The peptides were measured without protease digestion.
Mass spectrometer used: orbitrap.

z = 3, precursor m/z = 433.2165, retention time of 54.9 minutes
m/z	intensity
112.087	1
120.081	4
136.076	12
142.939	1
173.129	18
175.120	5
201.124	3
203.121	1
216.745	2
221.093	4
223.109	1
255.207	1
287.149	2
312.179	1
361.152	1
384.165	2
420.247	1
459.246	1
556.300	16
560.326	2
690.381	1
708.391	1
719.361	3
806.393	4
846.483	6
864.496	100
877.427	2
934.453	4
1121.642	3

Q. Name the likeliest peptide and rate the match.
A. SIYGASYPFHR, probability 99%

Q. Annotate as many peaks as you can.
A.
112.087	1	R-NH3 immonium
120.081	4	F immonium
136.076	12	Y immonium
142.939	1	?
173.129	18	a2
175.120	5	y1
201.124	3	b2
203.121	1	?
216.745	2	?
221.093	4	?
223.109	1	?
255.207	1	?
287.149	2	?
312.179	1	y2
361.152	1	?
384.165	2	?
420.247	1	?
459.246	1	y3
556.300	16	y4
560.326	2	?
690.381	1	?
708.391	1	?
719.361	3	y5
806.393	4	y6
846.483	6	?
864.496	100	?
877.427	2	y7
934.453	4	y8
1121.642	3	?

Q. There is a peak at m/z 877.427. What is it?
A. Assignment for m/z 877.427: y7, i.e. the last 7 residues (ASYPFHR), charge 1+.